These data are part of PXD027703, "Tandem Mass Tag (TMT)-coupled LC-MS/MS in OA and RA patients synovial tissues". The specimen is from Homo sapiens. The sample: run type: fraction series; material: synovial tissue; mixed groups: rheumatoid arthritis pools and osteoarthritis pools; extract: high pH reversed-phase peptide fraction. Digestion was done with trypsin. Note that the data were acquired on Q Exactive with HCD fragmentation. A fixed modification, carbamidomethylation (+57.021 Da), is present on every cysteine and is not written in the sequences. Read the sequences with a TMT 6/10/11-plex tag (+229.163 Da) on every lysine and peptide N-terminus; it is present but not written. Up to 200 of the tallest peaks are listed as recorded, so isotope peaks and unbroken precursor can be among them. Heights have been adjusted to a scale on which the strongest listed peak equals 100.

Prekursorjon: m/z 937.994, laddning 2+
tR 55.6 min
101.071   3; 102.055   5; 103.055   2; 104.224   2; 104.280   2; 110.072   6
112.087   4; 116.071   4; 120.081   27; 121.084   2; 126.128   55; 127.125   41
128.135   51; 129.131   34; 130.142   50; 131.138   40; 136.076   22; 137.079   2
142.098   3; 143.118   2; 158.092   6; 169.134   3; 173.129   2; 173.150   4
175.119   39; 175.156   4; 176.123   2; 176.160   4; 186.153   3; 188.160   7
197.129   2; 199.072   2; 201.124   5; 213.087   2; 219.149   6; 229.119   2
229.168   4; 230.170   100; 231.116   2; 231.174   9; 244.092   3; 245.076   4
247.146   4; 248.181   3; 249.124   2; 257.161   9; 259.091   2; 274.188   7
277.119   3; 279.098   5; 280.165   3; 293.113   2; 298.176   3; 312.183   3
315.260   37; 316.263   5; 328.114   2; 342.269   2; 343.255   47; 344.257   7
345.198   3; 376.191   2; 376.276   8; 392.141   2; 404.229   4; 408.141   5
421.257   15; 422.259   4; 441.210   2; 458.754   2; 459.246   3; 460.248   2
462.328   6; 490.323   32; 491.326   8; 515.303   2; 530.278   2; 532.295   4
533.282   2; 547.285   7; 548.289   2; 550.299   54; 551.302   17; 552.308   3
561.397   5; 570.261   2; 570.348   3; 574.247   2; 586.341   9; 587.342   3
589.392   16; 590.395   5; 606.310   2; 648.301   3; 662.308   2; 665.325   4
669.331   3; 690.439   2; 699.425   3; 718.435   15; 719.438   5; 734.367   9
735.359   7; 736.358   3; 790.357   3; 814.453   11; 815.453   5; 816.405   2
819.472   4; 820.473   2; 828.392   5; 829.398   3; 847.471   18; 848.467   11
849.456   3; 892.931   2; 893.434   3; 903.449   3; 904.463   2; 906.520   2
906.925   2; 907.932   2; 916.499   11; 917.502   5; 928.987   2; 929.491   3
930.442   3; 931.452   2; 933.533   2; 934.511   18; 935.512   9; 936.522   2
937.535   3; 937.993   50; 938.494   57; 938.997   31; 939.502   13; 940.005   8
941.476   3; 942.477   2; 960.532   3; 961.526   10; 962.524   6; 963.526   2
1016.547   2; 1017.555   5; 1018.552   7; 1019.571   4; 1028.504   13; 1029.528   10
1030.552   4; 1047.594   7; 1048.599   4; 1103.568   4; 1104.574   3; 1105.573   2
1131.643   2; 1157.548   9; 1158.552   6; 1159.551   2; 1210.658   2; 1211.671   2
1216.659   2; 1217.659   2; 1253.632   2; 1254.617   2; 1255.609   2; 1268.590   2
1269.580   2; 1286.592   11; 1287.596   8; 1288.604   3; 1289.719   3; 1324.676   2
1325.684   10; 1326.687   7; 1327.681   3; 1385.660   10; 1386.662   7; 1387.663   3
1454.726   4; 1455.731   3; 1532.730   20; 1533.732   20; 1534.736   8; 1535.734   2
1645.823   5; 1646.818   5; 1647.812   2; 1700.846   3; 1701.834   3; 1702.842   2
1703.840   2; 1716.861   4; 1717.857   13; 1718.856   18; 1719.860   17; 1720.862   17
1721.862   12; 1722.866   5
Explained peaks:
tag ion: 230.170
precursor(2+) 13C: 938.494
reporter: 126.128
y(4): 550.299
reporter: 128.135
precursor(2+): 937.993
reporter: 130.142
b(1): 343.255
reporter: 127.125
reporter: 131.138
y(1): 175.119
a(1): 315.260
reporter: 129.131
b(2): 490.323
precursor(2+) 13C2: 938.997
imm(F): 120.081
imm(Y): 136.076
y(12): 1532.730
y(12) 13C: 1533.732
b(5): 847.471
b(6): 934.511
y(4) 13C: 551.302
b(3): 589.392
y(3): 421.257
b(4): 718.435
y(8): 1028.504
precursor(2+) 13C3: 939.502
b(5) 13C: 848.467
y(10): 1286.592
b(6)-H2O: 916.499
b(9): 1325.684
y(11): 1385.660
tag ion 13C: 231.174
y(2)-NH3: 257.161
b(6) 13C: 935.512
y(9): 1157.548
y(12) 13C2: 1534.736
y(10) 13C: 1287.596
b(2) 13C: 491.326
y(11) 13C: 1386.662
b(7): 1047.594
y(2): 274.188
b(9) 13C: 1326.687
b(1) 13C: 344.257
int FV-CO: 219.149
y(1)-NH3: 158.092
y(9) 13C: 1158.552
a(2): 462.328
a(1) 13C: 316.263
y(6): 828.392
b(4) 13C: 719.438
int YD: 279.098
imm(E): 102.055
b(3) 13C: 590.395
a(3): 561.397
b(6)-H2O 13C: 917.502
int YDE: 408.141
int SI: 201.124
b(7) 13C: 1048.599
b(10): 1454.726
y(5): 665.325
y(3)-NH3: 404.229
int DE: 245.076
imm(R-NH3): 112.087
int FV: 247.146
y(3) 13C: 422.259
int EF: 277.119
y(11) 13C2: 1387.663
b(10) 13C: 1455.731
y(10) 13C2: 1288.604
precursor-H2O(2+) 13C: 929.491
y(4) 13C2: 552.308
y(6) 13C: 829.398
y(7): 941.476
b(9) 13C2: 1327.681
y(5)-NH3: 648.301
int SI-CO: 173.129
a(4): 690.439
b(8): 1210.658
precursor-H2O(2+): 928.987
int EE: 259.091
int VE: 229.119
y(9) 13C2: 1159.551
a(6): 906.520
b(6) 13C2: 936.522
int EF-CO: 249.124
y(1) 13C: 176.123
y(7) 13C: 942.477
y(12) 13C3: 1535.734
imm(F) 13C: 121.084
y(10)-H2O: 1268.590
imm(Y) 13C: 137.079
b(8) 13C: 1211.671
Possible identities:
1) IFVEESIYDEFVR, confident
Formula: C85[13C]4H132N17[15N]O26 | Bonds covered: 12 of 12 | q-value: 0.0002 | From protein: Aldehyde dehydrogenase 1A1 (ALDH1A1, P00352) | Protein positions: 309-321 | Organism: Homo sapiens